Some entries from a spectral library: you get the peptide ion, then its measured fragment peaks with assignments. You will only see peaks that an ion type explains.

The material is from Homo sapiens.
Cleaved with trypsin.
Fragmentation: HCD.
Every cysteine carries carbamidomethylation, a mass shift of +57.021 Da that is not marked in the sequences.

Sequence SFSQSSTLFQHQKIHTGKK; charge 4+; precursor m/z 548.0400
101.071 5 imm. Q
110.072 13 imm. H
120.081 32 imm. F
129.103 78 y1-H2O
130.087 7 y1-NH3
147.113 12 y1
207.113 100 a2
216.098 19 SQ internal
235.108 17 b2
433.278 7 y4
538.824 7 y9^2
570.338 8 y5
594.336 10 y10-NH3^2
676.384 14 y11^2
683.423 4 y6
732.923 9 y12^2
783.443 6 y13^2
783.945 6 y13^2 isotope
811.515 5 y7
826.968 12 y14^2
861.465 6 y15-H2O^2
870.481 29 y15^2
925.995 5 y16-NH3^2
1076.617 6 y9
Conf.: 0.99

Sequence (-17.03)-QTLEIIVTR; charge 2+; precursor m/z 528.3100
158.094 4 y1-NH3
175.120 21 y1
197.131 2 TL-H2O internal
199.182 16 II-CO internal
213.087 2 b2
215.141 8 TL internal
227.177 7 II internal
243.136 40 LE internal
259.143 8 y2-NH3
276.169 25 y2
298.179 5 a3
308.163 31 b3-H2O
326.174 24 b3
358.211 2 y3-NH3
375.238 59 y3
427.221 8 a4
455.218 45 b4
488.323 100 y4
568.301 9 b5
601.408 76 y5
712.441 12 y6-H2O
730.454 30 y6
Conf.: 0.90